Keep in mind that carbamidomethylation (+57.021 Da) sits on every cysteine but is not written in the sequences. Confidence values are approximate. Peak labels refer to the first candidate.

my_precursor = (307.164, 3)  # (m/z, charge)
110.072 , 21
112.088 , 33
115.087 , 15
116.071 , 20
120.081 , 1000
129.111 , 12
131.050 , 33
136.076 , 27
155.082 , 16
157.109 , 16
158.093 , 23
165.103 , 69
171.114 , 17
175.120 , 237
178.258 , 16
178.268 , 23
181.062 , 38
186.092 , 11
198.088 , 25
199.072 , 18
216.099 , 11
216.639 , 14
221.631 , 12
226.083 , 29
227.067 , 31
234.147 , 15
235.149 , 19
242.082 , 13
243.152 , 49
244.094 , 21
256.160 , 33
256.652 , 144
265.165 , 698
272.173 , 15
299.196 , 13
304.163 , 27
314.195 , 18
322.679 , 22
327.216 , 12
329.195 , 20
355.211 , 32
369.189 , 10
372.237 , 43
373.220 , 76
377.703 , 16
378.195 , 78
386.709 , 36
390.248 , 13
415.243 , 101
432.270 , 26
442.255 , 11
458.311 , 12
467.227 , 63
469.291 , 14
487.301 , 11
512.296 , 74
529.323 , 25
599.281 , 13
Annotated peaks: 175.120 (y1 +R), 432.270 (y3 +TR), 216.639 (y3^2), 529.323 (y4 +P), 265.165 (y4^2), 322.679 (y5^2 +D), 386.709 (y6^2 +Q), 157.109 (y1-H2O), 158.093 (y1-NH3), 314.195 (y2-NH3), 415.243 (y3-NH3), 512.296 (y4-NH3), 256.160 (y4-H2O^2), 256.652 (y4-NH3^2), 377.703 (y6-H2O^2), 378.195 (y6-NH3^2), 216.099 (int(QD-CO)), 244.094 (int(QD)), 355.211 (int(PTR)), 112.088 (imm. R-NH3), 120.081 (imm. F)
Hits:
1. FQDPTRR (prob. 99%)
Modified residues: none; Elemental formula: C39H62N14O12; Monoisotopic mass: 918.4672 Da; Intensity explained: 75%; Backbone bonds with an ion: 5 of 6; Source protein: Lipid A oxidase (Involved in formation of 2-aminogluconate) protein (lpxQ, Q2KC13); Order taken from the database: T5-R6

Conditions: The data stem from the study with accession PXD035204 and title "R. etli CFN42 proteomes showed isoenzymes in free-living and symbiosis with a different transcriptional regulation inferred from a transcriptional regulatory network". Species sampled: Rhizobium etli CFN 42. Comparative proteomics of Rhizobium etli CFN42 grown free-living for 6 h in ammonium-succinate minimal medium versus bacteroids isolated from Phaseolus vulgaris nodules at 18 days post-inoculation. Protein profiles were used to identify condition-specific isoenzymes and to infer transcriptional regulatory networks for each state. The enzyme used for digestion was trypsin. Fragmentation: HCD; instrument: LTQ.